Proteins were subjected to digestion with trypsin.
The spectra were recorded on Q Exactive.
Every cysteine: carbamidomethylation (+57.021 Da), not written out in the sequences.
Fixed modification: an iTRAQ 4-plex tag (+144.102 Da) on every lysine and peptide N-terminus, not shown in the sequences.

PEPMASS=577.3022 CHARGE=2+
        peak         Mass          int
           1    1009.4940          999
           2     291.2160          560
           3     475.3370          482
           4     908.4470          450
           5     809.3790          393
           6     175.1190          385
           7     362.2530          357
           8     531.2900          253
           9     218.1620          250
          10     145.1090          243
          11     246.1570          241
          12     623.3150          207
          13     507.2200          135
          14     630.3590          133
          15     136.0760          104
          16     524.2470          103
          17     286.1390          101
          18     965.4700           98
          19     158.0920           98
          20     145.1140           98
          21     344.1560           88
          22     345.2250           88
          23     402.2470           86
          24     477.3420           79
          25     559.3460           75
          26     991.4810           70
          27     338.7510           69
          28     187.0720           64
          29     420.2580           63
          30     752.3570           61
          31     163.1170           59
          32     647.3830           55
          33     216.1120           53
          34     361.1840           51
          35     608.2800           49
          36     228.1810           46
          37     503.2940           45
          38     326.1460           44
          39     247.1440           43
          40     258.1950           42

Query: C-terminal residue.
It is arginine (R).

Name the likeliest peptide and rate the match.
1. TVGEVYGER 99%

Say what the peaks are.
imm. Y = 136.0760, whole tag = 145.1090, y(1)-NH3 = 158.0920, y(1) = 175.1190, int. GE = 187.0720, a(1) = 218.1620, b(1) = 246.1570, int. VGE = 286.1390, y(3)-NH3 = 344.1560, b(2) = 345.2250, y(3) = 361.1840, b(3) = 402.2470, a(4) = 503.2940, y(4)-NH3 = 507.2200, y(4) = 524.2470, b(4) = 531.2900, y(5) = 623.3150, b(5) = 630.3590, y(6) = 752.3570, y(7) = 809.3790, y(8) = 908.4470

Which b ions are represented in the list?
b1, b2, b3, b4 and b5.